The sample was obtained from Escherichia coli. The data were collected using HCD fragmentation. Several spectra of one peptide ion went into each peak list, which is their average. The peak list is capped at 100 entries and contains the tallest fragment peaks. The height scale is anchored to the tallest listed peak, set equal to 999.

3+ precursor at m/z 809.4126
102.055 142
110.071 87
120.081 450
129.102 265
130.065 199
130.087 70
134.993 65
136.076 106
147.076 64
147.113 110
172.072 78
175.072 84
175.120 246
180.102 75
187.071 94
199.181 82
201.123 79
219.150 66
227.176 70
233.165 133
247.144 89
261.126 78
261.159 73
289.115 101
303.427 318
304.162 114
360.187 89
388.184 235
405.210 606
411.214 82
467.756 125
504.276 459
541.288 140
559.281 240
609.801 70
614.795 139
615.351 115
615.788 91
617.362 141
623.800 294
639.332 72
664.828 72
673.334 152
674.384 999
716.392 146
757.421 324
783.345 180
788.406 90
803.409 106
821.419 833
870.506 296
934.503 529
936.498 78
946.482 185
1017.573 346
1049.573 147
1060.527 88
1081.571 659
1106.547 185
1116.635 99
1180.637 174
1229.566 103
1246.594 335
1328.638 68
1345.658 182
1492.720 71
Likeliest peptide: SSNVKVTTENGEVFLM(ox)GLVTER
How sure: 0.99
Close rivals: none found
Modifications: oxidation on M16
Bond coverage: 18 of 21
Protein: Outer membrane lipoprotein DolP (dolP, P64596)
Organism: Escherichia coli
Order not fixed by the main ion series: K5-V6, T8-E9
Peaks accounted for:
175.120,y1
304.162,y2
405.210,y3
504.276,y4
617.362,y5
674.384,y6
821.419,y7
411.214,y7^2+
934.503,y8
467.756,y8^2+
1081.571,y9
541.288,y9^2+
1180.637,y10
175.072,b2
289.115,b3
388.184,b4
615.351,b6
716.392,b7
946.482,b9
1060.527,b10
559.281,b11^2+
1246.594,b12
623.800,b12^2+
1345.658,b13
673.334,b13^2+
1492.720,b14
803.409,b15^2+
757.421,y7-CH4SO
870.506,y8-CH4SO
1017.573,y9-CH4SO
1116.635,y10-CH4SO
1229.566,b12-NH3
614.795,b12-H2O^2+
1328.638,b13-NH3
147.076,a2
360.187,a4
172.072,int NG
187.071,int GE
201.123,int VT
219.150,int VF-CO
233.165,int FL-CO
247.144,int VF
261.126,int LM(ox)
261.159,int FL
102.055,imm. E
120.081,imm. F